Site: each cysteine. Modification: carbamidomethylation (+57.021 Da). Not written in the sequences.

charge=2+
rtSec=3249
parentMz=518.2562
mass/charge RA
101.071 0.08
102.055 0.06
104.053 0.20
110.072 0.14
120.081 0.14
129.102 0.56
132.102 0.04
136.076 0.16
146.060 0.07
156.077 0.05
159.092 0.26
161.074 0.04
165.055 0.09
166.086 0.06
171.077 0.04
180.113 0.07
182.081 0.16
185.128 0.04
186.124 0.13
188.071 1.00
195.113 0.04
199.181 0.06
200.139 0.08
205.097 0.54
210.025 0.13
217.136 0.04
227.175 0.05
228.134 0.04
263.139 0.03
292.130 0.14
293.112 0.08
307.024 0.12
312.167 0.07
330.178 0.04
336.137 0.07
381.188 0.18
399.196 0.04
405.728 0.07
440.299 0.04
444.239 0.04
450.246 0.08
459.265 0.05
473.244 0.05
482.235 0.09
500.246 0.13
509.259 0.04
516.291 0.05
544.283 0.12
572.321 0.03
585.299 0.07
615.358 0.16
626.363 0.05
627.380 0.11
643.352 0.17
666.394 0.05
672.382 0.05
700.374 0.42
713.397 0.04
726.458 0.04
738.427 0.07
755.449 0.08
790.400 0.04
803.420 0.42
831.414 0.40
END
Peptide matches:
#1 SRTQAVGMW (high, 99%)
PTMs: none | Molecular formula: C44H70N14O13S | Calculated mass: 1034.4967 Da | Error: +1.1 ppm | Matched intensity: 38% | Source protein: Rap guanine nucleotide exchange factor 4 (RAPGEF4, Q8WZA2) | Residues: 254-262 | Organism: Homo sapiens | Neutral mass: 1034.498 Da | Order taken from the database: S1-Q4
Fragment assignments:
m/z 101.071: Imm-Q
m/z 104.053: Imm-M
m/z 159.092: Imm-W
m/z 205.097: y1
m/z 228.134: internal-AVG
m/z 336.137: y2
m/z 473.244: b4
m/z 516.291: a5
m/z 544.283: b5
m/z 615.358: a6
m/z 643.352: b6
m/z 672.382: a7
m/z 700.374: b7
m/z 803.420: a8
m/z 831.414: b8

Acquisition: The sample was prepared from Homo sapiens. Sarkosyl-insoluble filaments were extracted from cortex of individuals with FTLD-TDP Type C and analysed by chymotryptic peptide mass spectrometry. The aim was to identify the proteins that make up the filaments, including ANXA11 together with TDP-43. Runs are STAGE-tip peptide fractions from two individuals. Experimental condition: material: prefrontal cortex, sarkosyl-insoluble filament extract; clinical group: FTLD-TDP type C; extract: sarkosyl-insoluble, chymotrypsin digest; fraction: 3. Digest: chymotrypsin. Tandem mass spectra were obtained on Q Exactive Plus by means of HCD fragmentation.